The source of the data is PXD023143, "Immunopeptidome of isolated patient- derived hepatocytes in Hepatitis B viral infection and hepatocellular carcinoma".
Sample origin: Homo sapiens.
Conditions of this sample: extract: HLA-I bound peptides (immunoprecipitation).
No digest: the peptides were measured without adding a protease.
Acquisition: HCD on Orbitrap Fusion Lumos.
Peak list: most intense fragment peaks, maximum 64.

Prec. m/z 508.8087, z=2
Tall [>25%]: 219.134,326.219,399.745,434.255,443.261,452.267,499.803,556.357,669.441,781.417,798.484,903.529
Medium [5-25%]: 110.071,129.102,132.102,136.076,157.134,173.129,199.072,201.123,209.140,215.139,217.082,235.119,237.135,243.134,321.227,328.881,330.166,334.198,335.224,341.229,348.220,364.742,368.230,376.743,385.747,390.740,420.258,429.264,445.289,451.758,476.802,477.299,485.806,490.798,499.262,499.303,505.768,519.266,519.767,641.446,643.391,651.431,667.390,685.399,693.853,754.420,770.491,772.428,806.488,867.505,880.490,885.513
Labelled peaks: y1 +L (132.102), y2 +S (219.134), y8 (903.529), y8^2 (452.267), b3 +LAR (341.229), b5 +SK (556.357), b6 +L (669.441), b6^2 (335.224), b7 +E (798.484), b7^2 (399.745), b8 +S (885.513), b8^2 (443.261), y2-H2O (201.123), y3-H2O (330.166), b6-H2O (651.431), b6-H2O^2 (326.219), b7-H2O^2 (390.740), b8-H2O (867.505), b8-H2O^2 (434.255), a2 (157.134), a6 (641.446), a7 (770.491), p-H2O^2 (499.803), int. ES-H2O (199.072), int. LE-CO (215.139), int. ES (217.082), int. LE (243.134)
Peptide candidates:
1. LARSKLESL (near certain)
Modifications: none
Calculated monoisotopic mass: 1015.6026 Da
Precursor mass error: +0.2 ppm
Bond coverage: 6 of 8
Precursor neutral mass: 1015.603 Da
Residues whose order the peaks leave open: A2-R3, S4-K5